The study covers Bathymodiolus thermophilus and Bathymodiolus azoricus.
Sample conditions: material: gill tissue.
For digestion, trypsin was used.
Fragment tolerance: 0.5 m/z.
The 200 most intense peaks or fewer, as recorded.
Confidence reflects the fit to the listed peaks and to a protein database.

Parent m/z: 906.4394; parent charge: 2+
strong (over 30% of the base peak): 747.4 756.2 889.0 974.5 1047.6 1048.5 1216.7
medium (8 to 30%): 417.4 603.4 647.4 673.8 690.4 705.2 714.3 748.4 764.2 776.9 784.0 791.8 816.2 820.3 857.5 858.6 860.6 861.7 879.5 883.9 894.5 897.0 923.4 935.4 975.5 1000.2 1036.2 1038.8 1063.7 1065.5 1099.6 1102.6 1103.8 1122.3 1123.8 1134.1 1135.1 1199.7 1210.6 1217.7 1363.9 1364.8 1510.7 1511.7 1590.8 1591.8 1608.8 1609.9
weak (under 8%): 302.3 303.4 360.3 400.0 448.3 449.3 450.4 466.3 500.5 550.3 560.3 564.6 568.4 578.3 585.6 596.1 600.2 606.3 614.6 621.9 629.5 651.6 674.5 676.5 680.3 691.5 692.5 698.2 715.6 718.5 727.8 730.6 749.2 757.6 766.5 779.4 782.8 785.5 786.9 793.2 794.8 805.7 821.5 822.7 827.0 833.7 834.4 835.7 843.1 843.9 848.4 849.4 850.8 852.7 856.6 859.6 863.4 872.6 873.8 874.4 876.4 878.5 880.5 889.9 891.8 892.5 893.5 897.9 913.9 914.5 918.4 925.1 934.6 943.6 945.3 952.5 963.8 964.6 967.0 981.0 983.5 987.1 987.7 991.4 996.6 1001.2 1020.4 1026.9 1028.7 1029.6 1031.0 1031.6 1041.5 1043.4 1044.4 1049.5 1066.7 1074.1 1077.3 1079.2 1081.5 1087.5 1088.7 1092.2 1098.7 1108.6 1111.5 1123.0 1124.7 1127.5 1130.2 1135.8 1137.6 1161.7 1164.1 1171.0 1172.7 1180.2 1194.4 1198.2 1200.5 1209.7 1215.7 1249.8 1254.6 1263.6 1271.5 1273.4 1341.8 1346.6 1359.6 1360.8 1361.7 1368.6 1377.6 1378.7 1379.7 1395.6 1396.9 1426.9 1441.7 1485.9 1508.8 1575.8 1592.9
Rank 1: ETAFFNQNIGSWNVGK
Est. probability: 99%
Mods: none; Precursor error: +0.2 ppm; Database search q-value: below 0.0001; Measured neutral mass: 1810.864 Da; Stretches of unproven order: E1-A3, N13-V14, G15-K16
Labelled peaks: 417.4: y4, 603.4: y5, 690.4: y6, 747.4: y7, 860.6: y8, 974.5: y9, 1102.6: y10, 1216.7: y11, 1363.9: y12, 1510.7: y13, 756.2: y13^2, 302.3: b3, 449.3: b4, 952.5: b8, 1065.5: b9, 1209.7: b11, 1608.8: b14, 1199.7: y11-NH3, 578.3: b5-H2O, 934.6: b8-H2O, 935.4: b8-NH3, 1047.6: b9-H2O, 1378.7: b12-NH3, 1590.8: b14-H2O, 1591.8: b14-NH3, 568.4: a5, 691.5: y6 isotope, 748.4: y7 isotope, 861.7: y8 isotope, 975.5: y9 isotope, 1200.5: y11-NH3 isotope, 1217.7: y11 isotope, 1379.7: b12-NH3 isotope, 1511.7: y13 isotope, 1592.9: b14-NH3 isotope, 1609.9: b14 isotope